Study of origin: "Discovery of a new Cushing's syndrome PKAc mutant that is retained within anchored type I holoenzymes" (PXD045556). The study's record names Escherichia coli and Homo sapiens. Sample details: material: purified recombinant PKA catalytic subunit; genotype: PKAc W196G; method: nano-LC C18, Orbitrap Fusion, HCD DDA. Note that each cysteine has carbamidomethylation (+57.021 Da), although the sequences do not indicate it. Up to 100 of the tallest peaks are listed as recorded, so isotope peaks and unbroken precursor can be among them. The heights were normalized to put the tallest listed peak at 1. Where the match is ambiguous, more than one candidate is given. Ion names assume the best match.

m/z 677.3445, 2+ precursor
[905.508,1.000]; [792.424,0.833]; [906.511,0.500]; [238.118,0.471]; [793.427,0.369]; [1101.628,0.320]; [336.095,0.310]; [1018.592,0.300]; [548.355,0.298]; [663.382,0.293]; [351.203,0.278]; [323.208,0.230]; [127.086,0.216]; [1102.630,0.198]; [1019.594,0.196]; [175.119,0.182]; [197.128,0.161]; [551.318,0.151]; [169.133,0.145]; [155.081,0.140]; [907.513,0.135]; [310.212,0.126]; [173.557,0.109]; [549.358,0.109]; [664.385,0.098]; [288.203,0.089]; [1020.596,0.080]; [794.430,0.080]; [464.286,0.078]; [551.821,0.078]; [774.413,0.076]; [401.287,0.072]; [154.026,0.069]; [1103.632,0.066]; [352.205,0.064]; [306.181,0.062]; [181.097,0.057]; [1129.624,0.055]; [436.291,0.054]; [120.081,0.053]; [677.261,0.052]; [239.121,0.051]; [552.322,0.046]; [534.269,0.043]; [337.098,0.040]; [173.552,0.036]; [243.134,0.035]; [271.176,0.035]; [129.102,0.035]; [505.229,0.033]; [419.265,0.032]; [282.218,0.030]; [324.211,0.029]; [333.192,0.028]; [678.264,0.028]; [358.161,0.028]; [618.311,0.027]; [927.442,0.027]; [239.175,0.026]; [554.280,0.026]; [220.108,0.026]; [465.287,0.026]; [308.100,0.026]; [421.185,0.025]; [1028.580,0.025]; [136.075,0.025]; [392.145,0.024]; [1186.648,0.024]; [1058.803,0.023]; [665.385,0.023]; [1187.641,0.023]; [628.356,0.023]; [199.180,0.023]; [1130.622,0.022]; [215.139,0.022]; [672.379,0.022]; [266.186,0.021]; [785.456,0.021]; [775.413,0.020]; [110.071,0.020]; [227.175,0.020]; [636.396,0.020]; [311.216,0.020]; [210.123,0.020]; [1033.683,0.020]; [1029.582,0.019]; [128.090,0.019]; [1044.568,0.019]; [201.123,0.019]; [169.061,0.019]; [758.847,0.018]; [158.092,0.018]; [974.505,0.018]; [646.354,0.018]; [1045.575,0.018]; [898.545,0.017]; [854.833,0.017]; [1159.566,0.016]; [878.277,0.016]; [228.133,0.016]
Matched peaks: 175.119 y1, 288.203 y2, 401.287 y3, 548.355 y4, 663.382 y5, 792.424 y6, 905.508 y7, 1018.592 y8, 155.081 b2, 336.095 b3, 158.092 y1-17, 271.176 y2-17, 646.354 y5-17, 774.413 y6-18, 1101.628 y9-98, 551.318 y9-98^2, 238.118 b3-98, 351.203 b4-98, 464.286 b5-98, 127.086 a2, 308.100 a3, 628.356 prec-98^2, 199.180 int LL-28, 215.139 int LE-28, 227.175 int LL, 243.134 int LE, 358.161 int LED, 392.145 int EDF, 505.229 int LEDF, 120.081 immonium F, 128.090 a2 13C, 239.121 b3-98 13C, 337.098 b3 13C, 352.205 b4-98 13C, 465.287 b5-98 13C, 549.358 y4 13C, 551.821 y9-98^2 13C, 552.322 y9-98^2 13C2, 664.385 y5 13C, 665.385 y5 13C2, 775.413 y6-18 13C, 793.427 y6 13C, 794.430 y6 13C2, 906.511 y7 13C, 907.513 y7 13C2, 1019.594 y8 13C, 1020.596 y8 13C2, 1102.630 y9-98 13C, 1103.632 y9-98 13C2
Sequence: GPT[Phospho]LLEDFILR
Confidence: near certain, 99%
Modifications: phosphorylation on T3
Calculated monoisotopic mass: 1352.6741 Da
Precursor error: +0.2 ppm
Bonds covered: 9 of 10
Precursor neutral mass: 1352.674 Da
Residues whose order the peaks leave open: G1-P2